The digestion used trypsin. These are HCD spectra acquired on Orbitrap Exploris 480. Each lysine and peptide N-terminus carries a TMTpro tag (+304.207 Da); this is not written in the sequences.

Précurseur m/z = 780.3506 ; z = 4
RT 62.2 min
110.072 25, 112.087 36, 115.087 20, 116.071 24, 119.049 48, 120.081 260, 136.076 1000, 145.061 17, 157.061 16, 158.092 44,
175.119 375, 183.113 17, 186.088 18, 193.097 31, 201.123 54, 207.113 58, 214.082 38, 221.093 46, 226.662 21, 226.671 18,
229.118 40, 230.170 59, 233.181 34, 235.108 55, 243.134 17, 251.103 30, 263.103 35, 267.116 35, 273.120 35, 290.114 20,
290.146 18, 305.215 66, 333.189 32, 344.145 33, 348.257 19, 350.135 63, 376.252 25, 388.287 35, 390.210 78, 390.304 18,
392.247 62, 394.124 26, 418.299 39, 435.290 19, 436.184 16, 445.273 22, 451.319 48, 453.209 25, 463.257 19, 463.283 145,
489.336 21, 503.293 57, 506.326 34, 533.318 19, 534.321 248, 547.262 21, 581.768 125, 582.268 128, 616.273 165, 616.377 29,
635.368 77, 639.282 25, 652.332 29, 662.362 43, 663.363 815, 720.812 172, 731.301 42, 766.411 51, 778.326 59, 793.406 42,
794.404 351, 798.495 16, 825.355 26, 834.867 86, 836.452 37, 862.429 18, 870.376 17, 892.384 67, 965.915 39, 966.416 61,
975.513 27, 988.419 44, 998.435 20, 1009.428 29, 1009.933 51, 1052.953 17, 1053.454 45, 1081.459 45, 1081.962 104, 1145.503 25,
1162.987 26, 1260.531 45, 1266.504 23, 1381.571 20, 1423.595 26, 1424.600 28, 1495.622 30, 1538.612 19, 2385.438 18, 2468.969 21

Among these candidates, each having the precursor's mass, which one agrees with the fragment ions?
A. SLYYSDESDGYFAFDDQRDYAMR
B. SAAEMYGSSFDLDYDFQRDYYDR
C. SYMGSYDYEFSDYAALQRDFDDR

B, peptide SAAEMYGSSFDLDYDFQRDYYDR. For the b and y ions, the match counts are 2 for A, 21 for B and 3 for C.

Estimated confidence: firm
Peak labels: 112.087 = Imm-R-NH3, 120.081 = Imm-F, 136.076 = Imm-Y, 145.061 = GS internal, 158.092 = y1-NH3, 175.119 = y1, 193.097 = YG-CO internal, 201.123 = DL-CO internal, 207.113 = SF-CO internal, 221.093 = YG internal, 229.118 = DL internal, 235.108 = SF internal, 263.103 = FD internal, 273.120 = y2-NH3, 290.146 = y2, 305.215 = cleaved tag, 344.145 = DLD internal, 350.135 = SFD internal, 392.247 = b1, 394.124 = DYD internal, 435.290 = a2, 436.184 = y3-NH3, 445.273 = b2-H2O, 453.209 = y3, 463.283 = b2, 506.326 = a3, 534.321 = b3, 547.262 = DFQR internal, 581.768 = y8^2, 582.268 = y8^2+i, 616.273 = y4, 635.368 = a4, 639.282 = y9^2, 663.363 = b4, 720.812 = y10^2, 731.301 = y5, 766.411 = a5, 778.326 = y11^2, 794.404 = b5, 834.867 = y12^2, 870.376 = y6-NH3, 892.384 = y13^2, 965.915 = y14^2, 966.416 = y14^2+i, 998.435 = y7-NH3, 1009.428 = y15^2, 1009.933 = y15^2+i, 1052.953 = y16^2, 1081.459 = y17^2, 1081.962 = y17^2+i, 1145.503 = y8-NH3, 1162.987 = y18^2, 1260.531 = y9-NH3, 1423.595 = y10-NH3, 1424.600 = y10-NH3+i, 1538.612 = y11-NH3